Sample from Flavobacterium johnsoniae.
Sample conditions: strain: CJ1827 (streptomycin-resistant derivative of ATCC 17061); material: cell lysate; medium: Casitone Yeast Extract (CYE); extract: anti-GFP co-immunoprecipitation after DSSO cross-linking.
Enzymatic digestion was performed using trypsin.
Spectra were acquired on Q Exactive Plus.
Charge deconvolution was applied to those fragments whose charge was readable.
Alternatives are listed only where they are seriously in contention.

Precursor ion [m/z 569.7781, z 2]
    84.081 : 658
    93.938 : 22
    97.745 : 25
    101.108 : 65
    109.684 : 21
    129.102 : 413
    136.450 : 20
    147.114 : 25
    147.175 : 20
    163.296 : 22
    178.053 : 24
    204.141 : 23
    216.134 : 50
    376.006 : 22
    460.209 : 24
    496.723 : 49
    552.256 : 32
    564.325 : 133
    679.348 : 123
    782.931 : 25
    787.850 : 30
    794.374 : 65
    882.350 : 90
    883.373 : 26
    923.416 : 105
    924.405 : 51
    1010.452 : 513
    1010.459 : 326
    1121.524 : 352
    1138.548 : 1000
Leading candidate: KSEDDFNRK - 99%
Molecular formula: C47H75N15O18 | Calculated monoisotopic mass: 1137.5415 Da | Precursor mass error: +0.2 ppm | Explained intensity: 74% | Observed mass: 1137.542 Da | Residues the ladder does not order: F6-R8
Peak assignments: y1 147.114; y4 564.325; y5 679.348; y6 794.374; y7 923.416; y8 1010.452; b2 216.134; b4 460.209; b8 2+ 496.723; y1-H2O 129.102; a1 101.108; precursor 1138.548; Imm-K-NH3 84.081